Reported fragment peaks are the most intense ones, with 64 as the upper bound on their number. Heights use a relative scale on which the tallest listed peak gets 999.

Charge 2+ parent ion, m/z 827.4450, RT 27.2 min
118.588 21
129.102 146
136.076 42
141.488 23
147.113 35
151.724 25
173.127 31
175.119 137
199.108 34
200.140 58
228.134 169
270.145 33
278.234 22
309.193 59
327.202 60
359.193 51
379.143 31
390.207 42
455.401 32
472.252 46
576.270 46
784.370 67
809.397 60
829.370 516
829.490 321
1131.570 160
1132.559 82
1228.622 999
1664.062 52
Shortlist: {"QVVVPPHLAHGESGAR": 0.99}
PTMs: none | Formula: C72H116N24O21 | Calculated monoisotopic mass: 1652.8747 Da | Mass error: +0.5 ppm | Matched intensity: 53% | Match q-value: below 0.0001 | Order taken from the database: Q1-V2, P6-L8, A9-H10, G11-E12, S13-A15
Marked peaks:
- y1, 175.119
- y4, 390.207
- y6, 576.270
- y8, 784.370
- y11, 1131.570
- y12, 1228.622
- b2, 228.134
- b3, 327.202
- b3-18, 309.193
- a2, 200.140

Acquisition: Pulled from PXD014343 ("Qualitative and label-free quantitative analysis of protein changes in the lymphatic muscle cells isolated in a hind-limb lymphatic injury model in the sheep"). Species of origin: Ovis aries. The sample: material: primary lymphatic muscle cells (cultured); medium: DMEM high glucose with 10% fetal bovine serum; pooling: cells pooled from three sheep by leg of origin. Digestion was done with trypsin. Instrument | Q Exactive.